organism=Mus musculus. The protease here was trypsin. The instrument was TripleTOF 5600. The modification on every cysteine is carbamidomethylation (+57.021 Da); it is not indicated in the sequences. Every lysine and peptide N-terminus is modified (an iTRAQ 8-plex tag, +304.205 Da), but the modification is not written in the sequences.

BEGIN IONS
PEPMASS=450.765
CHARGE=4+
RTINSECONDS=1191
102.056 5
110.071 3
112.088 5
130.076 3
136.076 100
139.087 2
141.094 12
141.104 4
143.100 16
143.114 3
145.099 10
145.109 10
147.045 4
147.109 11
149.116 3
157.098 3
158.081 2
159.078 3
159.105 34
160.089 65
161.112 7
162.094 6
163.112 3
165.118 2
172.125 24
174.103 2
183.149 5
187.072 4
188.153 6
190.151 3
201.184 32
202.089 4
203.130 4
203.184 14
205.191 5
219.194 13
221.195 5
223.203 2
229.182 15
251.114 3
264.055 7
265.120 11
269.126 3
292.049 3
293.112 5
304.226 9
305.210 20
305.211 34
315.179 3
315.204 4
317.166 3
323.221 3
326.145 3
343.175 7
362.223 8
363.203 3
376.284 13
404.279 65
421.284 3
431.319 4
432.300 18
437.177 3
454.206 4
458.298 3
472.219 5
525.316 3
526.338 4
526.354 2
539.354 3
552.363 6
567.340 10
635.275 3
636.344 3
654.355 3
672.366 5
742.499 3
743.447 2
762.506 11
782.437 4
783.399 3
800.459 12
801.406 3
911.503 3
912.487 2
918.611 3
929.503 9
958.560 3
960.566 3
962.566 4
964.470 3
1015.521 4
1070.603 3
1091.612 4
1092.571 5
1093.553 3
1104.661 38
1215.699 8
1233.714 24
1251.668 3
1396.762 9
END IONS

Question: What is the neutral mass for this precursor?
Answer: The calculation (m/z − 1.00728) × 4 returns 1799.031 Da.

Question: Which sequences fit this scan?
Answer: VYEGERPLTK - 0.98

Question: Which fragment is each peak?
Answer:
* 102.056 = imm(E)
* 136.076 = imm(Y)
* 305.211 = intact tag
* 376.284 = a1
* 404.279 = b1
* 539.354 = a2
* 552.363 = y2
* 567.340 = b2
* 762.506 = y4
* 918.611 = y5
* 1104.661 = y7
* 1215.699 = y8-H2O
* 1233.714 = y8
* 1396.762 = y9